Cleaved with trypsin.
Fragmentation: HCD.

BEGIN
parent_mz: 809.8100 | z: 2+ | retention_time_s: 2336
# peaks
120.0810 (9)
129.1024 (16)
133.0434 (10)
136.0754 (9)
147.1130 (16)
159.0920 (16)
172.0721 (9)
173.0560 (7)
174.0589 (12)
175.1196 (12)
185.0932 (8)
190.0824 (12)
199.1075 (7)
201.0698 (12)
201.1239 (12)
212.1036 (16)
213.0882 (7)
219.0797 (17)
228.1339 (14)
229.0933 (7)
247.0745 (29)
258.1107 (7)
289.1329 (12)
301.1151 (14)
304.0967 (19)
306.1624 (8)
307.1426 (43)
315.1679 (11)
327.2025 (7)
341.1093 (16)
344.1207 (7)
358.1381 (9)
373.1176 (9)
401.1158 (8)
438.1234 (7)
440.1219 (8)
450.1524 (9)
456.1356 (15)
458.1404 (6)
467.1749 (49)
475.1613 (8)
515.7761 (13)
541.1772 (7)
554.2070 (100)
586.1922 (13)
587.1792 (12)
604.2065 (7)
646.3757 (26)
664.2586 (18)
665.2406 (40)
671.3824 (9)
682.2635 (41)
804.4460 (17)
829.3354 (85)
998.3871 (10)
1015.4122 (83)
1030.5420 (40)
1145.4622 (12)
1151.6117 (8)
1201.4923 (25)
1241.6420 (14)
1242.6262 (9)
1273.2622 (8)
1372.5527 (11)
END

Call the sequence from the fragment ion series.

The neutral mass calculated from the precursor m/z 809.8100 and charge 2+ is 1617.605 Da.

Reading the y ions from the C-terminus, with water plus a proton (19.018) as the start:
y1 147.1130: +128.0952 = K
y2 307.1426: +160.0296 = C(+57.02)
y3 467.1749: +160.0323 = C(+57.02)
y4 554.2070: +87.0321 = S
y5 682.2635: +128.0565 = Q
y6 829.3354: +147.0719 = F
y7 1015.4122: +186.0768 = W
y? 1201.4923: +186.0801 = a gap that could be W, or A + D, or E + G
y? 1372.5527: +171.0604 = a gap that could be G + N
Delta mass, final y ion to intact peptide (MH+): 246.06 = a gap that could be D + M

The b series is read from the N-terminus and starts from a proton (1.007):
b2 247.0745: +246.0672 = a gap that could be D + M
b3 304.0967: +57.0222 = G
b5 475.1613: +171.0646 = a gap that could be G + N
b6 604.2065: +129.0452 = E

The complement of y 1201.4923 lies 114.03 from b 304.0967: N
The complement of y 1201.4923 lies 57.03 from b 475.1613: G

So far the sequence reads <gap 246.0672>GNGEWFQSC[Carbamidomethyl]C[Carbamidomethyl]K, with masses in place of the unread parts.

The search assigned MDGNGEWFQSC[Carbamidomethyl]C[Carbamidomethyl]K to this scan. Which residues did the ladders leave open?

246.0672 = MD (calculated 246.067)
Calculated mass 1617.601 Da; observed 1617.605 Da.

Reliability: 99%
Interpreted peaks: immonium F = 120.0810; y(1)-H2O = 129.1024; immonium C(cam) = 133.0434; y(1) = 147.1130; immonium W = 159.0920; internal-GN = 172.0721; a(2) = 219.0797; internal-GNG = 229.0933; b(2) = 247.0745; y(2)-H2O = 289.1329; b(3) = 304.0967; y(2) = 307.1426; internal-DGNG = 344.1207; b(4)-NH3 = 401.1158; y(3)-NH3 = 450.1524; b(5)-NH3 = 458.1404; y(3) = 467.1749; b(5) = 475.1613; y(4) = 554.2070; b(6)-H2O = 586.1922; b(6)-NH3 = 587.1792; b(6) = 604.2065; y(5)-H2O = 664.2586; y(5)-NH3 = 665.2406; y(5) = 682.2635; y(6) = 829.3354; y(7)-NH3 = 998.3871; y(7) = 1015.4122; y(9) = 1201.4923; y(11) = 1372.5527
Probably co-isolated: DGQGVAASVQSVSPNPESAPTTTVK, 3+, precursor 809.74. Ions: b(2) = 173.0560; b(3) = 301.1151; b(4) = 358.1381; y(6) = 646.3757; y(8) = 804.4460; y(10) = 1030.5420; y(12) = 1241.6420